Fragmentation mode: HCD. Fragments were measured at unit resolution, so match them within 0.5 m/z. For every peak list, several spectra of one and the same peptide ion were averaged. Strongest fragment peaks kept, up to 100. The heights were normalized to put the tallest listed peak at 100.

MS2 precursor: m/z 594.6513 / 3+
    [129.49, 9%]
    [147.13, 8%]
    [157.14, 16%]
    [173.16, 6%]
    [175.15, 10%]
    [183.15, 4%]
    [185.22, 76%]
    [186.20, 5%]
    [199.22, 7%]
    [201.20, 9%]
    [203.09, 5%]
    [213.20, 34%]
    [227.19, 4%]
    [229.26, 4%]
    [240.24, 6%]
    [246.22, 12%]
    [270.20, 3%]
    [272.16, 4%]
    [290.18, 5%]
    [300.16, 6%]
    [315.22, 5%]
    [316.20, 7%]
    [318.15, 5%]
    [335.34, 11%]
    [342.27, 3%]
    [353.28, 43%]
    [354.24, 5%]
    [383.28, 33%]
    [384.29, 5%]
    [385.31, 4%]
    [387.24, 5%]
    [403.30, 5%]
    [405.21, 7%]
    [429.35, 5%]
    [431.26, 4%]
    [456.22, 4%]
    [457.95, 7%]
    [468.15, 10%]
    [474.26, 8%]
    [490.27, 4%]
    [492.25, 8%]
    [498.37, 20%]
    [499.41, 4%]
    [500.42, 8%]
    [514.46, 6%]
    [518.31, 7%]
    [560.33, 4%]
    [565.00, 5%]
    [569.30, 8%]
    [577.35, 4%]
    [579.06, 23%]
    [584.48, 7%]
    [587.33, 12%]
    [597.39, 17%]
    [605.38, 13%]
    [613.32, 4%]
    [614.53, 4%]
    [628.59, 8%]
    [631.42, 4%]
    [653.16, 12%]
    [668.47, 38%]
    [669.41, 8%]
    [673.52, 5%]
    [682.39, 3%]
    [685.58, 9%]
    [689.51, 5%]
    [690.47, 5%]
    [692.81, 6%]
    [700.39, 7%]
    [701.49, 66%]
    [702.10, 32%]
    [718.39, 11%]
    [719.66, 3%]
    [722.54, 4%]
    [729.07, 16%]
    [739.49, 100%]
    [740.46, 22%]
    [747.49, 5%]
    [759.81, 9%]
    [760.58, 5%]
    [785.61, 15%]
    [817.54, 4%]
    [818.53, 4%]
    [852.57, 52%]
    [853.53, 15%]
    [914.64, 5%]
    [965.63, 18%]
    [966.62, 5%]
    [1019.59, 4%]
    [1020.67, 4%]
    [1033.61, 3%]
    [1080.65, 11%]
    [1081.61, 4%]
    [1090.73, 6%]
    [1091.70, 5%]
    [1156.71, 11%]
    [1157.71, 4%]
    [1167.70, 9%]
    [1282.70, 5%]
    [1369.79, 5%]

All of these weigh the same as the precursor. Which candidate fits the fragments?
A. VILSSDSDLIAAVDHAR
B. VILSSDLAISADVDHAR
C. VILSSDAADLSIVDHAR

Which one? A, VILSSDSDLIAAVDHAR.

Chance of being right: 99%
Matched peaks: y1-H2O (157.14), y1 (175.15), a2 (185.22), b2 (213.20), y2 (246.22), y3 (383.28), y3 isotope (384.29), y4 (498.37), y4 isotope (499.41), b5 (500.42), a6 (587.33), y5 (597.39), y6 (668.47), y6 isotope (669.41), y13++ (685.58), y14++ (729.07), y7 (739.49), y7 isotope (740.46), y15++ (785.61), b8 (817.54), y8 (852.57), y8 isotope (853.53), y9 (965.63), y9 isotope (966.62), y10 (1080.65), y10 isotope (1081.61), y11 (1167.70), y12 (1282.70), y13 (1369.79)